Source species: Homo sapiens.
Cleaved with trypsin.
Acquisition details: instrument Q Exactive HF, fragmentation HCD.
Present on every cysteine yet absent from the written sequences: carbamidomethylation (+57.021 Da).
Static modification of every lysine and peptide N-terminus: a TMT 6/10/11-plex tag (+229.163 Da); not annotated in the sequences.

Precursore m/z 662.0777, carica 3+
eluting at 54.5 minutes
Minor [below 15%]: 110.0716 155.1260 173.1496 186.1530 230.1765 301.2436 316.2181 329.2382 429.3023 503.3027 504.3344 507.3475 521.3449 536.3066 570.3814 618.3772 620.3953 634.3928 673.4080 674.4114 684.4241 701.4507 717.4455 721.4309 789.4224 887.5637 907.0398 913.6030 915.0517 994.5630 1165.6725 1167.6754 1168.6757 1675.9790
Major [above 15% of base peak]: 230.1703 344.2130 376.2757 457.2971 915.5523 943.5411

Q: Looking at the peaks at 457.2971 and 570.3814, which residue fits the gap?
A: Gap: 113.0843 | Match: leucine or isoleucine (L/I) | Residue mass: 113.0841

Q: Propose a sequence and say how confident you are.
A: NILNKPEVNQK - very high, 99%

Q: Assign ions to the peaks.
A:
cleaved tag 230.17
y6 943.54
b1 344.21
b2 457.30
y1 376.28
b4 684.42
y3 618.38
a2 429.30
b3 570.38
b7(2+) 634.39
y4 717.45
b5(2+) 521.34
y2 504.33
a1 316.22

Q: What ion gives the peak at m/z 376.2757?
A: Identity of m/z 376.2757: y1 - the last residue (K), charge 1+.